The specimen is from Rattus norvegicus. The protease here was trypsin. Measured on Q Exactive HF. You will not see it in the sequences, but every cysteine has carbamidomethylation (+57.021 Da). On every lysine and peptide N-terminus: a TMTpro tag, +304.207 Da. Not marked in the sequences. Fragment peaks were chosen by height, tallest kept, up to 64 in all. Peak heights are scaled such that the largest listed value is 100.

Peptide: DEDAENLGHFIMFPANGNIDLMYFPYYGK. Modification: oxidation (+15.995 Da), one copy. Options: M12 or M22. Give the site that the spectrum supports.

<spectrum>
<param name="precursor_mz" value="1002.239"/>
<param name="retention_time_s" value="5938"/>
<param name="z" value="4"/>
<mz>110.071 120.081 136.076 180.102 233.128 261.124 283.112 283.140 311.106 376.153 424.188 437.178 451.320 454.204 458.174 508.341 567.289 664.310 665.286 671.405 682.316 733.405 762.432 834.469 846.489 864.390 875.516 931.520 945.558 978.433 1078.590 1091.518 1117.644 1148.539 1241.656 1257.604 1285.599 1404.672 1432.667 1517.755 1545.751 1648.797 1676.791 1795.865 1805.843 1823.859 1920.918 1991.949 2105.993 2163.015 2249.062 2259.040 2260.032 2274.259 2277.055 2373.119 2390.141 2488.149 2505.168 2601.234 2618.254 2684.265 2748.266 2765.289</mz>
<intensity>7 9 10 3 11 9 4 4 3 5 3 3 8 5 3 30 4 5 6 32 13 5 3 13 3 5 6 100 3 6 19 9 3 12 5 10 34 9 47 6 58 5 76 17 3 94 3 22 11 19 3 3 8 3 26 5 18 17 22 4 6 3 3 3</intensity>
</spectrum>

M22 accounts for b12+ at 1676.791, b13+ at 1823.859 and b18+ at 2277.055, which M12 cannot do. The modified residue is M22: DEDAENLGHFIMFPANGNIDLM[Oxidation]YFPYYGK.

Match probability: 0.99
Peak identities:
110.071 → immonium H
120.081 → immonium F
136.076 → immonium Y
233.128 → internal PY-CO
261.124 → internal PY
283.112 → internal M[Oxidation]Y-CO
283.140 → internal PAN
311.106 → internal M[Oxidation]Y
376.153 → internal DLM[Oxidation]
424.188 → internal LM[Oxidation]Y
451.320 → y1+
454.204 → internal PANGN
458.174 → internal M[Oxidation]YF
508.341 → y2+
567.289 → internal PANGNI
664.310 → b3+
671.405 → y3+
834.469 → y4+
864.390 → b5+
931.520 → y5+
978.433 → b6+
1078.590 → y6+
1091.518 → b7+
1148.539 → b8+
1241.656 → y7+
1257.604 → a9+
1285.599 → b9+
1404.672 → a10+
1432.667 → b10+
1517.755 → a11+
1545.751 → b11+
1648.797 → a12+
1676.791 → b12+
1795.865 → a13+
1805.843 → b13-H2O+
1823.859 → b13+
1920.918 → b14+
1991.949 → b15+
2105.993 → b16+
2163.015 → b17+
2249.062 → a18+
2259.040 → b18-H2O+
2260.032 → b18-NH3+
2277.055 → b18+
2373.119 → b19-NH3+
2390.141 → b19+
2488.149 → b20-NH3+
2505.168 → b20+
2601.234 → b21-NH3+
2618.254 → b21+
2748.266 → b22-NH3+
2765.289 → b22+